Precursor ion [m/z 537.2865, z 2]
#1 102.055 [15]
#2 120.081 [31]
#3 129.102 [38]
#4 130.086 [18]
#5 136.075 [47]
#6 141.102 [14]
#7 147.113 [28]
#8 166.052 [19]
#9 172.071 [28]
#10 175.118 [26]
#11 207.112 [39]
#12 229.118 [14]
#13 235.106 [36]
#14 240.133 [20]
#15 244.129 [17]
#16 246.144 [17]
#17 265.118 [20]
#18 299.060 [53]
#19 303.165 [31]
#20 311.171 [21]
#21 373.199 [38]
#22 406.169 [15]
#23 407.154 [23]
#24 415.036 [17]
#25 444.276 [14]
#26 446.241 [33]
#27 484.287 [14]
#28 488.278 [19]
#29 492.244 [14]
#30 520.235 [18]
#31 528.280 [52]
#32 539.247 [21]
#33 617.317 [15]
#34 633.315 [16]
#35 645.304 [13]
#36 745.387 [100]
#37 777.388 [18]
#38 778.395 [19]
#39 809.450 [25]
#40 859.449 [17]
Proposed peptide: QSIPLC(+57.02)VEK
Certainty: 35%
Other possibilities: none
Neutral mass: 1072.558 Da
Explained peaks:
m/z 147.113: y1
m/z 745.387: y6
m/z 373.199: y6++
m/z 129.102: y1-H2O
m/z 130.086: y1-NH3
m/z 311.171: b3-H2O
m/z 528.280: precursor-H2O++
m/z 102.055: imm. E

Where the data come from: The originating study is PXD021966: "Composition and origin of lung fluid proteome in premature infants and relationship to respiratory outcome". Derived from Homo sapiens. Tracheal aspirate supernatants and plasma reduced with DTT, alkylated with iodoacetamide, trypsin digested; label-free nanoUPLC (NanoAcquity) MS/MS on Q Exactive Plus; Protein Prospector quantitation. Recorded for this sample: material: tracheal aspirate; clinical group: intubated premature infant with lung injury. The protease here was trypsin. Fragmented by HCD.